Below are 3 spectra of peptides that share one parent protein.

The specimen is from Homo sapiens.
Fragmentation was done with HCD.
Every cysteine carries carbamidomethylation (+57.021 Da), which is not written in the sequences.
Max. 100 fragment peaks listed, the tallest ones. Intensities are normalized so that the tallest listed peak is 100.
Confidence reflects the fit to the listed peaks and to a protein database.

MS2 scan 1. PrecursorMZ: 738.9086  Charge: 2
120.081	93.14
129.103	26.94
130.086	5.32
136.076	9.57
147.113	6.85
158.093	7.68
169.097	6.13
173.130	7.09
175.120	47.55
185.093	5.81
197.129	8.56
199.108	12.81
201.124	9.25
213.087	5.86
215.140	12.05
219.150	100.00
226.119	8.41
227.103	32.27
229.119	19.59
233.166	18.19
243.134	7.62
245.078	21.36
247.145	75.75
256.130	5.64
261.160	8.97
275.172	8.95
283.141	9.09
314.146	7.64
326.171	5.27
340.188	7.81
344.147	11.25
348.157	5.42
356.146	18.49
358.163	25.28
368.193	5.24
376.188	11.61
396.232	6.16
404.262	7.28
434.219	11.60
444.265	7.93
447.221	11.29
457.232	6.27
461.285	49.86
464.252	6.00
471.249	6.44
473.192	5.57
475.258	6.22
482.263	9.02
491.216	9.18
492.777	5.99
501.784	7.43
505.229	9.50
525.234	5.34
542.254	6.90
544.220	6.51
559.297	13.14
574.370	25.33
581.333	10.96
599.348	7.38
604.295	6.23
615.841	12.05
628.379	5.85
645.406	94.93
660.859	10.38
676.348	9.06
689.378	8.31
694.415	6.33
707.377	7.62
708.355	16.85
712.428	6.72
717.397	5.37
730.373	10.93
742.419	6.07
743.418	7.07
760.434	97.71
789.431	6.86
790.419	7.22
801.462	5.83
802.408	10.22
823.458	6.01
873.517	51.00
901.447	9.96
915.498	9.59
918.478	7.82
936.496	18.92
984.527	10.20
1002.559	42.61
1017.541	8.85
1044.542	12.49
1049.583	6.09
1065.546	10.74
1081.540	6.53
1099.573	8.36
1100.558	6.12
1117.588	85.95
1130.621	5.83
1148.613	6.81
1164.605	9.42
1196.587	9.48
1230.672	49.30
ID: VFIDEIDAIGTKR (99%)
Interpreted peaks: y1 (175.120), y3 (404.262), y4 (461.285), y5 (574.370), y6 (645.406), y7 (760.434), y8 (873.517), y9 (1002.559), y9²⁺ (501.784), y10 (1117.588), y10²⁺ (559.297), y11 (1230.672), y11²⁺ (615.841), y12²⁺ (689.378), b2 (247.145), b4 (475.258), b5 (604.295), y1-NH3 (158.093), y6-NH3 (628.379), y7-H2O (742.419), y9-H2O²⁺ (492.777), y10-H2O (1099.573), y10-NH3 (1100.558), a2 (219.150), internal ID-CO (201.124), internal EI-CO (215.140), internal ID (229.119), internal FI-CO (233.166), internal EI (243.134), internal DE (245.078), internal FI (261.160), internal IDE (358.163), internal FID (376.188), internal IDEI (471.249), internal DEID (473.192), internal FIDE (505.229), imm(F) (120.081)

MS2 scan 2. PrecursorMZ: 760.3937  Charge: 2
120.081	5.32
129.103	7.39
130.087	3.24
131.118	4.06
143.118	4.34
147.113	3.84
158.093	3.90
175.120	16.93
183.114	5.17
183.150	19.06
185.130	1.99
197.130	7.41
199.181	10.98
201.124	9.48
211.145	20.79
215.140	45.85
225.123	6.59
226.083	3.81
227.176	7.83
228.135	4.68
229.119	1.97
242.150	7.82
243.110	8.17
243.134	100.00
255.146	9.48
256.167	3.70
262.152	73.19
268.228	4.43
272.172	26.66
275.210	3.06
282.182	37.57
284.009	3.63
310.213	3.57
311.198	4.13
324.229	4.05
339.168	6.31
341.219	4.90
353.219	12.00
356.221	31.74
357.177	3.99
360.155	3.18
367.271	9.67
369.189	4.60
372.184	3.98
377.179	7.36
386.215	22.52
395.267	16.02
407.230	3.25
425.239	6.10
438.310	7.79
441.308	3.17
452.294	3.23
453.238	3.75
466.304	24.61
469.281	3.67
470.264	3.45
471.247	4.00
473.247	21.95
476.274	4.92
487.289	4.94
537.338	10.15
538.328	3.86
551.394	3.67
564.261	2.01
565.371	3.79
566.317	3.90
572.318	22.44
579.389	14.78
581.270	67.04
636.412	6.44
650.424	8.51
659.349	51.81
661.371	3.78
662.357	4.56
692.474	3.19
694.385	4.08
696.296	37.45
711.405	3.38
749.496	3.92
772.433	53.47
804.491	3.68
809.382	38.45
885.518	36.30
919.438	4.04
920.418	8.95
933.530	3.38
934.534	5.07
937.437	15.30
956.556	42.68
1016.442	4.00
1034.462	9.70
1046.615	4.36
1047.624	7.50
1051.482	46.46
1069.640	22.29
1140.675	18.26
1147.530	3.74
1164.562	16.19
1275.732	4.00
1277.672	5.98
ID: LELLNQLDGFDSR (99%)
Interpreted peaks: y1 (175.120), y2 (262.152), y3 (377.179), y5 (581.270), y6 (696.296), y7 (809.382), y8 (937.437), y9 (1051.482), y10 (1164.562), b2 (243.134), b3 (356.221), b6 (711.405), y1-NH3 (158.093), y3-NH3 (360.155), y8-H2O (919.438), y8-NH3 (920.418), y9-NH3 (1034.462), y10-NH3 (1147.530), b2-H2O (225.123), b5-NH3 (566.317), b6-NH3 (694.385), a2 (215.140), internal LL-CO (199.181), internal LD-CO (201.124), internal LL (227.176), internal LN (228.135), internal LD (229.119), internal QL (242.150), internal NQ (243.110), internal LLN (341.219), internal QLD (357.177), internal LLNQ (469.281), internal ELLN (470.264), imm(F) (120.081)

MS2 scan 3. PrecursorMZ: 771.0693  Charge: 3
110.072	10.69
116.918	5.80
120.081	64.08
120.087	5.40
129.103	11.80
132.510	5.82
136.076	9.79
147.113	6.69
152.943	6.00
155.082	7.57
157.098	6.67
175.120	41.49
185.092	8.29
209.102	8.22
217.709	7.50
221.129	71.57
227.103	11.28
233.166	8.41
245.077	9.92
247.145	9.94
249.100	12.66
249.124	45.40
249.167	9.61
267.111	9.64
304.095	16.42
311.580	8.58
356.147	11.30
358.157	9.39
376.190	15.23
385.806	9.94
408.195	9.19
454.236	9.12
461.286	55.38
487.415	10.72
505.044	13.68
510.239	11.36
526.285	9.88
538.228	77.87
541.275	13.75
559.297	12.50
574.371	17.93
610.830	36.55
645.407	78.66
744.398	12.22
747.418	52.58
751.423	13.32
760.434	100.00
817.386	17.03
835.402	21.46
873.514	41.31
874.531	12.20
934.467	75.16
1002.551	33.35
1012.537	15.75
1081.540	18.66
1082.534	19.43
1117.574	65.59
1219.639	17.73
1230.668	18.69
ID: AEEHAPSIVFIDEIDAIGTKR (99%)
Interpreted peaks: y1 (175.120), y4 (461.286), y5 (574.371), y6 (645.407), y7 (760.434), y8 (873.514), y9 (1002.551), y10 (1117.574), y10²⁺ (559.297), y11 (1230.668), b5 (538.228), b8 (835.402), b9 (934.467), b10 (1081.540), b10²⁺ (541.275), b8-H2O (817.386), internal PS-CO (157.098), internal PS (185.092), internal DE (245.077), internal VF (247.145), internal EH-H2O (249.100), internal EH (267.111), internal FID (376.190), imm(H) (110.072), imm(F) (120.081)

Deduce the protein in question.
26S proteasome regulatory subunit 4 (PSMC1, P62191).

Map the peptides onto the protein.
AEEHAPSIVFIDEIDAIGTKR (274-294), VFIDEIDAIGTKR (282-294), LELLNQLDGFDSR (310-322).

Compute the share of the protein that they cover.
34 of the 440 residues, or 8%.